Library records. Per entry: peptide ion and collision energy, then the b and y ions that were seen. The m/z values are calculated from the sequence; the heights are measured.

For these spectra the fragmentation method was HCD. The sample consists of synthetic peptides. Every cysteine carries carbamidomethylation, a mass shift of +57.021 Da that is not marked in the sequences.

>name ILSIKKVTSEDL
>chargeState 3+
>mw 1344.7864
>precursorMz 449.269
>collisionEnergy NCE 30
m/z;rel_int;ion
132.102;959;y1
227.175;649;b2
247.129;340;y2
314.207;160;b3
442.302;20;b8^2+
460.258;40;y8^2+
516.800;30;y9^2+
550.340;50;b10^2+
560.316;410;y10^2+
607.853;999;b11^2+
616.858;480;y11^2+
782.550;40;b7
791.415;50;y7
919.509;120;y8
//

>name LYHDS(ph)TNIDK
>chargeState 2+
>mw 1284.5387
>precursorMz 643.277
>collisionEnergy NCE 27
m/z;rel_int;ion
147.113;160;y1
262.140;220;y2
277.155;60;b2
375.224;30;y3
414.214;130;b3
489.267;30;y4
505.203;999;y8^2+
529.241;80;b4
586.735;310;y9^2+
590.314;70;y5
757.313;80;y6
872.340;100;y7
1009.399;180;y8
1024.414;90;b8
1139.441;110;b9
//

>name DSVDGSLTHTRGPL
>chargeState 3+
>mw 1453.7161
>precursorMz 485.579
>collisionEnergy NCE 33
m/z;rel_int;ion
132.102;450;y1
203.066;290;b2
229.155;180;y2
286.176;60;y3
302.135;10;b3
340.696;130;y6^2+
391.219;160;y7^2+
442.277;80;y4
447.761;110;y8^2+
491.277;100;y9^2+
519.788;490;y10^2+
543.325;260;y5
577.302;999;y11^2+
626.836;240;y12^2+
670.352;30;y13^2+
680.384;300;y6
781.432;290;y7
894.516;50;y8
1038.569;20;y10
1153.596;10;y11
//